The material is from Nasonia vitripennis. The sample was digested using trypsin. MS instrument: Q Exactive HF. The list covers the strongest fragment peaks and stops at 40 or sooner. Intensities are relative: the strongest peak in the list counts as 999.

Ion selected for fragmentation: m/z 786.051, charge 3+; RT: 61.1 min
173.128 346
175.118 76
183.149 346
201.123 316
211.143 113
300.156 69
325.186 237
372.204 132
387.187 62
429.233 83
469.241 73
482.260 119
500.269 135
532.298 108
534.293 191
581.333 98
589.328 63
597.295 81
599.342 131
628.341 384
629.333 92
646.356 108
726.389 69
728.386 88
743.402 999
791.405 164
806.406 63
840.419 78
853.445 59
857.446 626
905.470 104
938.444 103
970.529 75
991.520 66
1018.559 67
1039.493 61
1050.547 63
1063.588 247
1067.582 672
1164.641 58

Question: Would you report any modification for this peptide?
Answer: Yes - carbamidomethylation on C12.

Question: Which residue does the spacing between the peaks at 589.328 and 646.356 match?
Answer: The gap amounts to 57.028; the matching residue is glycine (G) at residue mass 57.021.

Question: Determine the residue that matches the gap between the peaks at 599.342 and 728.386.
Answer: Observed 129.044, residue mass 129.043, matched to glutamate (E).

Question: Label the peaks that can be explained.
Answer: 173.13 (a(2)) | 183.15 (int(PI-CO)) | 201.12 (b(2)) | 211.14 (int(PI)) | 300.16 (int(IDA)) | 325.19 (int(PIN)) | 372.20 (y(7) 2+) | 429.23 (b(4)) | 469.24 (int(PGSNL)) | 482.26 (b(5)-H2O) | 500.27 (b(5)) | 534.29 (y(10) 2+) | 581.33 (b(6)-H2O) | 589.33 (y(5)) | 597.30 (int(PGSNLQ)) | 599.34 (b(6)) | 628.34 (y(6)-H2O) | 646.36 (y(6)) | 728.39 (b(7)) | 743.40 (y(7)) | 840.42 (y(8)-NH3) | 857.45 (y(8)) | 970.53 (y(9)) | 1050.55 (y(10)-NH3) | 1067.58 (y(10))

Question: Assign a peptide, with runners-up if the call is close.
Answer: TVIDAVETQDGC[+57.0215]PINPGSNLQK
ID confidence: confident, 99%

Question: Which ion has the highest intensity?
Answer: Ion: y(7). m/z: 743.402. Corresponds to the last 7 residues (PGSNLQK), charge 1+.

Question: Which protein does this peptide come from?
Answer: Arrestin C-terminal-like domain-containing protein (A0A7M7QWR0), residues 251 to 272.

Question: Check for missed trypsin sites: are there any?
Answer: None.

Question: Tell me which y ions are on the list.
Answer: y5, y6, y7, y8, y9 and y10.